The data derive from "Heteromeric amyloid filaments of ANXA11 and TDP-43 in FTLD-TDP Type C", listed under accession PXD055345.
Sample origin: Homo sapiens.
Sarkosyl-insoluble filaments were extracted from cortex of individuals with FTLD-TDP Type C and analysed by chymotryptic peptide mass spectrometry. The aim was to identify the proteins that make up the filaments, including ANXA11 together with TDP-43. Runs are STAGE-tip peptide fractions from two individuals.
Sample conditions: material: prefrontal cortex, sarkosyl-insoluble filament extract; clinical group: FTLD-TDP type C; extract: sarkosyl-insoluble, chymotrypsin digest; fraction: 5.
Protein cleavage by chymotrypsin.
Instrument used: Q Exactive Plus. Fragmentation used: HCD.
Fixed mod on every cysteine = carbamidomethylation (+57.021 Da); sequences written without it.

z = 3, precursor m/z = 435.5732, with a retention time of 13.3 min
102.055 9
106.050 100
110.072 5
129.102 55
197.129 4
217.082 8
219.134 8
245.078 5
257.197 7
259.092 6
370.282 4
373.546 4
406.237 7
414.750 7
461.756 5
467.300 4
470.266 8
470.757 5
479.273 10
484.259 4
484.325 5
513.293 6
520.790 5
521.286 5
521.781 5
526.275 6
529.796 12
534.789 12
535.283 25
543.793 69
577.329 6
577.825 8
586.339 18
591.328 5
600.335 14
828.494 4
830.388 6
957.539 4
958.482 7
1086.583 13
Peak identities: 106.050 -> y1, 219.134 -> y2, 257.197 -> b2, 129.102 -> b2^2+, 370.282 -> b3, 484.325 -> b4, 828.494 -> b7, 414.750 -> b7^2+, 957.539 -> b8, 479.273 -> b8^2+, 1086.583 -> b9, 543.793 -> b9^2+, 600.335 -> b10^2+, 467.300 -> b4-NH3, 406.237 -> b7-NH3^2+, 470.266 -> b8-H2O^2+, 470.757 -> b8-NH3^2+, 534.789 -> b9-H2O^2+, 535.283 -> b9-NH3^2+, 591.328 -> b10-H2O^2+, 217.082 -> int TD, 245.078 -> int DE, 259.092 -> int EE, 102.055 -> imm E
Potential peptides:
  KKLNKTDEEIS - secure, 99%
PTMs: none | Calculated mass: 1303.6983 Da | Precursor mass error: -0.4 ppm | Bond coverage: 7 of 10 | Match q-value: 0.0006 | Precursor neutral mass: 1303.698 Da | Peptide ends: one end was not made by the enzyme | Residues whose order the peaks leave open: K5-D7